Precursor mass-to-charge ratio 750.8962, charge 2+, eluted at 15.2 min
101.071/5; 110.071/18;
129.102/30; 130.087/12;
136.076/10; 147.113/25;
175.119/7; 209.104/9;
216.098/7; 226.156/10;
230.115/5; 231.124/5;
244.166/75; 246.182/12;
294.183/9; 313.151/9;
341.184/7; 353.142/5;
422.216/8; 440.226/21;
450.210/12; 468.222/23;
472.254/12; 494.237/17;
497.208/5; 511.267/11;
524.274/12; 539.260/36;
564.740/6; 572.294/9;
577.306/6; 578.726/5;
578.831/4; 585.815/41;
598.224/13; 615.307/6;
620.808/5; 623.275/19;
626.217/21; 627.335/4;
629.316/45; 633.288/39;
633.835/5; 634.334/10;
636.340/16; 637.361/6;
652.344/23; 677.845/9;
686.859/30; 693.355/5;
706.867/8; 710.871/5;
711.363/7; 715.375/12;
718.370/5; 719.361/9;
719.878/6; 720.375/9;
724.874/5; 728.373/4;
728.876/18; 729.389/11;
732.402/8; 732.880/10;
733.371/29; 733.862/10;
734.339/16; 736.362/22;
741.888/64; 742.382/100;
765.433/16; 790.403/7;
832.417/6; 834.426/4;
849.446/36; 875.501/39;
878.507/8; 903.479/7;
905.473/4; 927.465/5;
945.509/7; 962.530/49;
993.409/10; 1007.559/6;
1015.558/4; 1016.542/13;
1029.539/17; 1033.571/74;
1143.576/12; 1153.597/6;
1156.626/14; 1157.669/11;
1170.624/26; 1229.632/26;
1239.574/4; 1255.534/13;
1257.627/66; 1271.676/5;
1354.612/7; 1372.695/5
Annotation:
m/z 101.071: a2
m/z 110.071: imm(H)
m/z 129.102: y1-18
m/z 130.087: y1-17
m/z 147.113: y1
m/z 209.104: int HA
m/z 226.156: y2-18
m/z 230.115: b3
m/z 244.166: y2
m/z 313.151: b4-18
m/z 341.184: y3-17
m/z 440.226: a5
m/z 450.210: b5-18
m/z 468.222: b5
m/z 472.254: y4
m/z 511.267: a6
m/z 539.260: b6
m/z 572.294: b11^2
m/z 577.306: y10-17^2
m/z 585.815: y10^2
m/z 620.808: b12-17^2
m/z 623.275: y5
m/z 627.335: y11-18^2
m/z 629.316: b12^2
m/z 634.334: b7-18
m/z 636.340: y11^2
m/z 652.344: b7
m/z 677.845: b13^2
m/z 686.859: y12^2
m/z 706.867: y13-17^2
m/z 715.375: y13^2
m/z 736.362: y6
m/z 741.888: p-18^2
m/z 742.382: p-17^2
m/z 765.433: b8
m/z 832.417: y7-17
m/z 849.446: y7
m/z 878.507: b9
m/z 945.509: y8-17
m/z 962.530: y8
m/z 1015.558: y9-18
m/z 1016.542: y9-17
m/z 1029.539: b10
m/z 1033.571: y9
m/z 1143.576: b11
m/z 1153.597: y10-17
m/z 1170.624: y10
m/z 1229.632: a12
m/z 1257.627: b12
m/z 1271.676: y11
Peptide call: AGTTHALLIENNPK plus a sodium ion in place of a proton (+21.982 Da), site not determined, probability 0.90
Observed mass: 1499.778 Da

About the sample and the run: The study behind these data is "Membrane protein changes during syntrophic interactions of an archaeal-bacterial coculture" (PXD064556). Species listed for the study: Nitratidesulfovibrio vulgaris str. Hildenborough and Methanococcus maripaludis S2. The sample: treatment: monoculture; material: whole cells; medium: CCMA medium, anaerobic, 37 °C; time: stationary phase. Digestion was done with trypsin. The spectra come from Orbitrap Exploris 480, and fragmentation was by HCD.